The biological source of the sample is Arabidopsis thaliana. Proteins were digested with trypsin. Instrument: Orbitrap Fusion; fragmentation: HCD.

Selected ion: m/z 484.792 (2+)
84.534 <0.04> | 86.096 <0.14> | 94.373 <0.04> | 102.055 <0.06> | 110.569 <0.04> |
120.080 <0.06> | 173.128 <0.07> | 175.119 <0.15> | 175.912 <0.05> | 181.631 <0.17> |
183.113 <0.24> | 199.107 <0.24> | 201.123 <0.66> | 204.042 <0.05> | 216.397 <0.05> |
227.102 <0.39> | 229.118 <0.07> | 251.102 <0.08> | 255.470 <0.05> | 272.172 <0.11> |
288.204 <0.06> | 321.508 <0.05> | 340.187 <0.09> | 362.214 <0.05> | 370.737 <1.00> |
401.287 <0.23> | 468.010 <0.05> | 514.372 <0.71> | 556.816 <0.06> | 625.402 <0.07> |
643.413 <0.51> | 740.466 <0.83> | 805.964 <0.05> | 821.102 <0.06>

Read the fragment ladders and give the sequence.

Precursor at m/z 484.792 and 2+, hence neutral mass 967.569 Da.

y ladder, read from the C-terminal end, beginning with water plus a proton (19.018):
y1 175.119: +156.101 = R
y2 288.204: +113.085 = L/I
y3 401.287: +113.083 = L/I
y4 514.372: +113.085 = L/I
y5 643.413: +129.041 = E
y6 740.466: +97.053 = P
Beyond the last y ion, up to the whole peptide (MH+): 228.11 = a gap (could be D + L/I, or E + V, or M + P, in either order)

Together the steps give [228.11]PELLLR, with each open stretch written as its mass. L is written for L/I.

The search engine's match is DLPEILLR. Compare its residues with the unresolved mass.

Gap 228.11 -> DL (228.111)
The peptide's calculated mass is 967.570 Da.

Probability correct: 99%
Marked peaks:
mz,ion
175.119,y1
288.204,y2
401.287,y3
514.372,y4
643.413,y5
740.466,y6
370.737,y6²⁺
229.118,b2
625.402,y5-H2O
201.123,a2
199.107,internal PE-CO
227.102,internal PE
340.187,internal LPE
86.096,immonium L/I
102.055,immonium E